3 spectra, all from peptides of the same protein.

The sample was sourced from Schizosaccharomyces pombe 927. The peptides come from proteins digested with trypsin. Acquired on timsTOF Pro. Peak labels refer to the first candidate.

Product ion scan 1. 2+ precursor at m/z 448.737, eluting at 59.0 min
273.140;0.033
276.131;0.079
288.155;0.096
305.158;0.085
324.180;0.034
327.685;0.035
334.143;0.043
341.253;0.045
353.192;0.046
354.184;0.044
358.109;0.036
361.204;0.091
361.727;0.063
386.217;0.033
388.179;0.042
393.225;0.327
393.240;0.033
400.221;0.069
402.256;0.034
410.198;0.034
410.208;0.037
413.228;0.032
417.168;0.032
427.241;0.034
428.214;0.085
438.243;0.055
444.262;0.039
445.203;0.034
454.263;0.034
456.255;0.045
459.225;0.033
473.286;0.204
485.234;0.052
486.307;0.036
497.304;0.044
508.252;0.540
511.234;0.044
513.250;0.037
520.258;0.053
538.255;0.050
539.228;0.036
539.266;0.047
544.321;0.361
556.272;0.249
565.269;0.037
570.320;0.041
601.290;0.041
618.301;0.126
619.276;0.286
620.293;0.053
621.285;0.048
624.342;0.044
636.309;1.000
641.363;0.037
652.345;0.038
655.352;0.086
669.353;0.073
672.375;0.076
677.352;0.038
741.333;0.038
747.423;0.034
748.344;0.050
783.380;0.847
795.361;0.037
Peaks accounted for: y_3 +AFR 393.225, y_4 +D 508.252, y_5 +Q 636.309, y_6 +F 783.380, y_2-NH3 305.158, y_5-H2O 618.301, y_5-NH3 619.276
Assignment: LFQDAFR [0.99]

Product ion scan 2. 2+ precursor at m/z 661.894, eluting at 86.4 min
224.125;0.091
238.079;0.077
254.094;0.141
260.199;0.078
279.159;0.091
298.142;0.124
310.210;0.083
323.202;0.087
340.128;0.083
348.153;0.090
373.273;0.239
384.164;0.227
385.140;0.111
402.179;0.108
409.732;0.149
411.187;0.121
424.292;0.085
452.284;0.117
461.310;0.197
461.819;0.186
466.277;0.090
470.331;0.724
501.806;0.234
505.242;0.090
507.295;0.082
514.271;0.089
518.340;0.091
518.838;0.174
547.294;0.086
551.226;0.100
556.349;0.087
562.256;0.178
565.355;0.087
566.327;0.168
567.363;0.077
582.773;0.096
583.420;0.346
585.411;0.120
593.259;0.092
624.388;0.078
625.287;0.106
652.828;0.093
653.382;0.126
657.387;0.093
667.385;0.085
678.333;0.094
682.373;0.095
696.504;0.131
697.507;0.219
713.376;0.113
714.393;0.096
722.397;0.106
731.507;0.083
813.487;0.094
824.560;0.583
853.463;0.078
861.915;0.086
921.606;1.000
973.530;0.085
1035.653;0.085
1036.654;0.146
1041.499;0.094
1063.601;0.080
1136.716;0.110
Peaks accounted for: y_2 +LK 260.199, y_4 +PL 470.331, y_5 +L 583.420, y_6 +I 696.504, y_7 +Q 824.560, y_8 +P 921.606, y_8++ 461.310, y_9 +N 1035.653, y_9++ 518.340, y_10 +T 1136.716, b_3 +WTN 402.179, b_7 853.463, b_9 +PL 1063.601, b_3-H2O 384.164, precursor-NH3++ 653.382
Assignment: WTNPQILPLLK [0.99]

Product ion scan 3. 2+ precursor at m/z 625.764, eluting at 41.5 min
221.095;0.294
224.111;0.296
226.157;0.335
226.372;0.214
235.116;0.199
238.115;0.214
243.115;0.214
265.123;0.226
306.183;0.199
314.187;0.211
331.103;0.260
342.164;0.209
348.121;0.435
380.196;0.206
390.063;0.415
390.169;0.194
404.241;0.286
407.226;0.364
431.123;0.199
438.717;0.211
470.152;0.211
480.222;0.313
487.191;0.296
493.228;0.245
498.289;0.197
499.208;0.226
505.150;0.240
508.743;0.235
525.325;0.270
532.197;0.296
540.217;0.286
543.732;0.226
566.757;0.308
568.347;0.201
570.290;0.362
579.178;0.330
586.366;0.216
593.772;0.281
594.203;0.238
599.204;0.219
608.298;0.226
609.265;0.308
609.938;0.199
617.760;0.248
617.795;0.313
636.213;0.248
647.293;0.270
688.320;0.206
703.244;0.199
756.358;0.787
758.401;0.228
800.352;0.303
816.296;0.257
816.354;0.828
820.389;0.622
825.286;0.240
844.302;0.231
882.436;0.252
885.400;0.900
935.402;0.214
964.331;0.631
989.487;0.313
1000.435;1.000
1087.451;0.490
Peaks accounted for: y_3 +YPK 407.226, y_4 +Y 570.290, y_6 +EG 756.358, y_7 +E 885.400, y_8 +D 1000.435, y_9 +S 1087.451, b_7 844.302, y_2-H2O 226.157, b_3-H2O 348.121
Assignment: YSDEEGYYPK [0.98]

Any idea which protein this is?
ERAD-associated E3 ubiquitin-protein ligase doa10 (doa10, O60103).

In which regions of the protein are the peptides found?
YSDEEGYYPK (862-871), LFQDAFR (1123-1129), WTNPQILPLLK (1132-1142).

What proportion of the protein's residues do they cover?
28 of 1242 amino acid residues (2%).